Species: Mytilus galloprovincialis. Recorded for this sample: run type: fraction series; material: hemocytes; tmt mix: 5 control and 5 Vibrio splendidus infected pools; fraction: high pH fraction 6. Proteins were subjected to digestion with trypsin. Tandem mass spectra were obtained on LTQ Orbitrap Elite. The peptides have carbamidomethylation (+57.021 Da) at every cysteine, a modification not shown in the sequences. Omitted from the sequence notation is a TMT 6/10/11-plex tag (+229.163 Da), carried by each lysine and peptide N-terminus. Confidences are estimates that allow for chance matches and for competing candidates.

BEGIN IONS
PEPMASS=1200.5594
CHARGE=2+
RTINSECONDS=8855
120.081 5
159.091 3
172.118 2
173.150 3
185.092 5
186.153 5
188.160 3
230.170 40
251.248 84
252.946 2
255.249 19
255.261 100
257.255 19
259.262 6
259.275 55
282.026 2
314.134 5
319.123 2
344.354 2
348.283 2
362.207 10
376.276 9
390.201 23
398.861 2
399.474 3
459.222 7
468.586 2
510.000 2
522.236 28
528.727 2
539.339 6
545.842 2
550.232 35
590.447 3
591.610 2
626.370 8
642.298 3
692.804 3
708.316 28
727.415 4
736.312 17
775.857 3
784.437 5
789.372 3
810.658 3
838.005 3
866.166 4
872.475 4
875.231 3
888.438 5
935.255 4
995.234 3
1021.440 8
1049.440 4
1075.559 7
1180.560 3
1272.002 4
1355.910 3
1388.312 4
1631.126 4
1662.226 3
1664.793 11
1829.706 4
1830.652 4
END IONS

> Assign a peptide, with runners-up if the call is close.
CCWPSEFEGFSGTSYK
How sure: very high

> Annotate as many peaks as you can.
- y(1) +K, 376.276
- y(2) +Y, 539.339
- y(3) +S, 626.370
- y(4) +T, 727.415
- y(5) +G, 784.437
- y(8) +GFS, 1075.559
- y(13), 1664.793
- b(1) +C, 390.201
- b(2) +C, 550.232
- b(3) +W, 736.312
- b(6) +PSE, 1049.440
- y(12)-NH3^2, 775.857
- a(1), 362.207
- a(2), 522.236
- a(3), 708.316
- a(6), 1021.440
- PSE internal, 314.134
- F immonium, 120.081
- W immonium, 159.091
- cleaved tag, 230.170

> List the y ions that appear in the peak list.
y1, y2, y3, y4, y5, y8 and y13.

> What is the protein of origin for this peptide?
Uncharacterized protein (MGAL_10B068679, A0A8B6CG35), residues 20 to 35.